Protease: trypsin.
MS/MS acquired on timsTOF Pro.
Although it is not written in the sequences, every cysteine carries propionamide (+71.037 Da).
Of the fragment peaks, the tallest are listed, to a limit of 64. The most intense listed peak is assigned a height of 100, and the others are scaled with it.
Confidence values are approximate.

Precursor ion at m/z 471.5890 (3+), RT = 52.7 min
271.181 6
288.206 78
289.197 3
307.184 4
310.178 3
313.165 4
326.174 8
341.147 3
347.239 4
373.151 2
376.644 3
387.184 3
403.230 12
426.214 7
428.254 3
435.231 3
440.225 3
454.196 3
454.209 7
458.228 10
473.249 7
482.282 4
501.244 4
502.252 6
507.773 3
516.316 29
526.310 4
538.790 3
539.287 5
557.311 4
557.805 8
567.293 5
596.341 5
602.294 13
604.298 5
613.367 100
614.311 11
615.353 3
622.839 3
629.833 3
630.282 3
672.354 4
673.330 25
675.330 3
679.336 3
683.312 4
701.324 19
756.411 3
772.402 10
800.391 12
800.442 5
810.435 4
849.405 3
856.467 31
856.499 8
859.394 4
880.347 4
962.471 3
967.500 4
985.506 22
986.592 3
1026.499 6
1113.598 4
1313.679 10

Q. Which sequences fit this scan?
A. VAEKEGWPLDIR
Certainty: near certain

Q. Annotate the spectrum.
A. y2-NH3 (271.181) | y2 (288.206) | y5++ (307.184) | internal-EGW (373.151) | internal-EKE (387.184) | y3 (403.230) | b4 (428.254) | b8-H2O++ (440.225) | internal-KEGW (501.244) | y4 (516.316) | b5-H2O (539.287) | y9++ (557.311) | y5-NH3 (596.341) | y5 (613.367) | b6 (614.311) | a7 (772.402) | b7 (800.391) | y7 (856.467) | y8-H2O (967.500) | y8 (985.506) | y9 (1113.598) | y11 (1313.679)

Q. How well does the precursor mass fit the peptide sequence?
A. The theoretical m/z is 471.5893, which gives an error of -0.6 ppm.

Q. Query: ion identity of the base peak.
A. Assignment for m/z 613.367: y5, i.e. the last 5 residues (PLDIR), charge 1+.

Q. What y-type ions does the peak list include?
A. y2, y3, y4, y5, y7, y8, y9 and y11.